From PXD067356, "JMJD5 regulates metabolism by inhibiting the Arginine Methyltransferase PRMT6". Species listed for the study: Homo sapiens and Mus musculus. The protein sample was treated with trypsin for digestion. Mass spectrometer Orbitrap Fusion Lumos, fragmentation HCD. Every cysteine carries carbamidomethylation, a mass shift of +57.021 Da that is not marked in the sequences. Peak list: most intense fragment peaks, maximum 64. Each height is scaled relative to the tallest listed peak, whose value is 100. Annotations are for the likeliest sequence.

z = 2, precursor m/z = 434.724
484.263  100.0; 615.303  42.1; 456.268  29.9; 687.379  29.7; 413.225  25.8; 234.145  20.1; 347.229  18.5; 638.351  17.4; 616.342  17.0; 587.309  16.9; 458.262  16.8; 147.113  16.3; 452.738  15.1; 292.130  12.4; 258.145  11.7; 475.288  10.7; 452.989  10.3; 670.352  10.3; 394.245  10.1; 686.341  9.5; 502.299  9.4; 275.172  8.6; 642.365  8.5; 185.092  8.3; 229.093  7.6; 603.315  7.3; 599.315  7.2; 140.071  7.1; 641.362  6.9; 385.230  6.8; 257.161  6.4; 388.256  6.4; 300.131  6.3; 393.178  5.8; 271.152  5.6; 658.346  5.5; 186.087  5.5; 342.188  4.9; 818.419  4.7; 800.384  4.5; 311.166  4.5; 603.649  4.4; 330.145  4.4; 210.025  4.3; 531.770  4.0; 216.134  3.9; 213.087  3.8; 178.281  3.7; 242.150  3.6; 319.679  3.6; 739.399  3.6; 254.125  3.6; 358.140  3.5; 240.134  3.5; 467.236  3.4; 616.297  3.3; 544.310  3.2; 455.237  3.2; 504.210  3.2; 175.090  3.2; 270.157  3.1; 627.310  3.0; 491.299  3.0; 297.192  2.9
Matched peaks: y1 +K (147.113) | y2 +S (234.145) | y3 +L (347.229) | y4 +Q (475.288) | y5 +Y (638.351) | y5^2 (319.679) | y6 +T (739.399) | y2-H2O (216.134) | y4-NH3 (458.262) | y5-NH3^2 (311.166) | b2-H2O (213.087) | b4-H2O (504.210)
First choice: ETYQLSK (0.99)
Monoisotopic mass: 867.4338 Da
Explained intensity: 19%
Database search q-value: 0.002
From protein: WD repeat and coiled-coil-containing protein (WDCP, Q9H6R7)
Protein positions: 553-559
Protein's organism: Homo sapiens
Precursor neutral mass: 867.433 Da
Likely interfering peptide: NRAAAMANNLQK, charge 3, m/z 434.56; its peaks: b2 (271.152) | y2 (275.172) | b3 (342.188) | y3 (388.256) | b4 (413.225) | b5 (484.263) | y4 (502.299) | b6 (615.303) | y5 (616.342) | b7 (686.341) | y6 (687.379) | b8 (800.384) | y7 (818.419)